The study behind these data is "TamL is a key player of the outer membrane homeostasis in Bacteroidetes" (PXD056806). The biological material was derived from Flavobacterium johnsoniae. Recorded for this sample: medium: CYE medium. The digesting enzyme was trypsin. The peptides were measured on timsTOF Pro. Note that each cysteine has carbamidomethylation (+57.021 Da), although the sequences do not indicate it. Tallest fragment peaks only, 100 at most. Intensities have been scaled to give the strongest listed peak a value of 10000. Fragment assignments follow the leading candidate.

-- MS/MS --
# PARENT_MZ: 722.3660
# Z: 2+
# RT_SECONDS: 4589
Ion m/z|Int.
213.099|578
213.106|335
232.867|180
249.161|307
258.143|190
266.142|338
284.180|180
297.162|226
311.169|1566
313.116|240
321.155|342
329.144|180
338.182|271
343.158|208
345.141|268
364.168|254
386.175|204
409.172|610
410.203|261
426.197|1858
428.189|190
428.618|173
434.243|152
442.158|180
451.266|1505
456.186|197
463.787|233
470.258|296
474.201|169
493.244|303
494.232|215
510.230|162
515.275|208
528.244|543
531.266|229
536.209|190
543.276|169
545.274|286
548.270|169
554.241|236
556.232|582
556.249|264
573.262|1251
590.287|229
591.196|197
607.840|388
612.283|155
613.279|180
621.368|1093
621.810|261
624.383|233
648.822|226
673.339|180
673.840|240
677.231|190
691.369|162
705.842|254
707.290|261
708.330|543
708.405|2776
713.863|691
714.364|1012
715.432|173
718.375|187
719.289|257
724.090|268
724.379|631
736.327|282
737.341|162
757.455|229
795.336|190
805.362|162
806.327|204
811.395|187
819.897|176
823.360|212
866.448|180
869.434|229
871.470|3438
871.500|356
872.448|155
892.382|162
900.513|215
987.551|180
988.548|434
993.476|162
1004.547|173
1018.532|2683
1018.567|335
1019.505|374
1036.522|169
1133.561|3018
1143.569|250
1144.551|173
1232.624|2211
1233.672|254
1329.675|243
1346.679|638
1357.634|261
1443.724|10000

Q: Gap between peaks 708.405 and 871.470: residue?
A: Gap: 163.065 | Match: tyrosine (Y) | Residue mass: 163.063

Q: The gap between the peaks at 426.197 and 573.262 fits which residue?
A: They sit 147.065 apart, and that matches phenylalanine (F) (residue mass 147.068).

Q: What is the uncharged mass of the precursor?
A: Neutral mass = 2 × (m/z − 1.00728) = 1442.717 Da.

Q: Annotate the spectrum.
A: 338.182: y2, 451.266: y3, 621.368: y5, 708.405: y6, 871.470: y7, 1018.532: y8, 1133.561: y9, 1232.624: y10, 1346.679: y11, 673.840: y11++, 311.169: b3, 426.197: b4, 573.262: b5, 736.327: b6, 823.360: b7, 993.476: b9, 321.155: y2-NH3, 434.243: y3-NH3, 691.369: y6-NH3, 409.172: b4-NH3, 556.232: b5-NH3, 719.289: b6-NH3, 805.362: b7-H2O, 806.327: b7-NH3, 545.274: a5, 708.330: a6, 713.863: parent-NH3++, 1443.724: parent, 258.143: int. SGI, 329.144: int. NVD, 714.364: parent-NH3++ isotope

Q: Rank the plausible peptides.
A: PNVDFYSGIIYR
Probability correct: 0.99